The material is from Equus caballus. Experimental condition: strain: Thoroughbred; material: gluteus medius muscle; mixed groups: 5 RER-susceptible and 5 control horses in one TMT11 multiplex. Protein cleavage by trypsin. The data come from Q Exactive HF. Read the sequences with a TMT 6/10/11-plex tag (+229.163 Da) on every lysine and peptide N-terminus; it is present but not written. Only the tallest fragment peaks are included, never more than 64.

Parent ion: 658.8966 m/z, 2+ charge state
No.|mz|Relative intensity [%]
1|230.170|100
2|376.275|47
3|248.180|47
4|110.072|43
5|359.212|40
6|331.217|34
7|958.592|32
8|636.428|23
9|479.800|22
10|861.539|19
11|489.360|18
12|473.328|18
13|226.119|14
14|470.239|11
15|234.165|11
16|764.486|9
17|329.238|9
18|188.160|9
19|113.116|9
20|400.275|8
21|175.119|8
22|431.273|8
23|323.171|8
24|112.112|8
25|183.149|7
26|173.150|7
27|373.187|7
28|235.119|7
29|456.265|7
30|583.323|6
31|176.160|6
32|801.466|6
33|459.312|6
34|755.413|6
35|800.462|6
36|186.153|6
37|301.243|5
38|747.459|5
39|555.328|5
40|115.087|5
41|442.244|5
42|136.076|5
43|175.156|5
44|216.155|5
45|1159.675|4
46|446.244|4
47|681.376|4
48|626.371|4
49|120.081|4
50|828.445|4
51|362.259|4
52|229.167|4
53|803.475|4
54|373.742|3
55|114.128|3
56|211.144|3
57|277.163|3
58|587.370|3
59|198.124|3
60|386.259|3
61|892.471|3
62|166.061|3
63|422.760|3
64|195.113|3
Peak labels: imm. F (120.081), tag ion (230.170), internal-PPQ (323.171), a1 (331.217), b1 (359.212), internal-PQF (373.187), y1 (376.275), y5-17^2 (422.760), y5^2 (431.273), b2 (456.265), internal-PPQF (470.239), y6^2 (479.800), y2 (489.360), internal-PPQFI (583.323), y3 (636.428), b4 (681.376), y4-17 (747.459), y4 (764.486), b5 (828.445), y5 (861.539), y6 (958.592)
Proposed sequence: EPPQFIK
Estimated confidence: secure, 99%
Next best: none close
Mods: only the fixed ones
Molecular formula: C57[13C]8H103N11[15N]2O15
Theoretical neutral mass: 1315.7906 Da
Mass error: -9.0 ppm
Explained intensity: 56%
Cleavages seen: 6 of 6
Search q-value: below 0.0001
Taxon: Equus caballus
Precursor neutral mass: 1315.779 Da
Order taken from the database: none